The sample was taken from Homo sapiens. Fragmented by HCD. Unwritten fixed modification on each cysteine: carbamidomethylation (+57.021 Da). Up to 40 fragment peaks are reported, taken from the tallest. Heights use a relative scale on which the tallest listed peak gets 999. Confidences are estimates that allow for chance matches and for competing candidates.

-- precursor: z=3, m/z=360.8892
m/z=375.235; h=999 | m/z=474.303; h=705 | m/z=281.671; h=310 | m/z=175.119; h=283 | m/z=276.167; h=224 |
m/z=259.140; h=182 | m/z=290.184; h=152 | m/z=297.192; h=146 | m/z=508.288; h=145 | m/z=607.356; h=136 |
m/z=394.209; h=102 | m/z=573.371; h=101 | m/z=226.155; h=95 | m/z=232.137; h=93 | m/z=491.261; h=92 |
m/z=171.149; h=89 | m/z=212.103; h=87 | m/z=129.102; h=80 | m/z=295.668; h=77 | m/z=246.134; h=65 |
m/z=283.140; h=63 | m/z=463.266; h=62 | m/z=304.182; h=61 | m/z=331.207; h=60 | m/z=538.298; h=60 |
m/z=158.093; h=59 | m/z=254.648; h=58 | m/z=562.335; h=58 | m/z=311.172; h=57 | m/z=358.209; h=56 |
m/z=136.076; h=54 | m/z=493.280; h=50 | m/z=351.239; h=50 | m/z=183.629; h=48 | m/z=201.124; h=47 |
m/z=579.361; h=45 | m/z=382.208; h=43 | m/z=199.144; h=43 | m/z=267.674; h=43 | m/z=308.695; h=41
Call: PKAPNVVVTR (99%)
Theoretical neutral mass: 1079.6451 Da
Matched intensity: 76%
Bond coverage: 7 of 9
From protein: Rho GDP-dissociation inhibitor 2 (ARHGDIB, P52566)
Location: 62-71
Species: Homo sapiens
Residues the ladder does not order: P1-K2, P4-N5
Peaks accounted for: y1 175.119, y2 276.167, y3 375.235, y4 474.303, y5 573.371, b2 226.155, b3 297.192, b5 508.288, b5^2 254.648, b6 607.356, b6^2 304.182, y1-NH3 158.093, y2-NH3 259.140, y3-NH3 358.209, b5-NH3 491.261, b5-NH3^2 246.134, b6-NH3^2 295.668, a6 579.361, int. VV-CO 171.149, int. VV 199.144, int. VT 201.124, int. PN 212.103, int. APN 283.140, int. PNV 311.172, int. APNV 382.208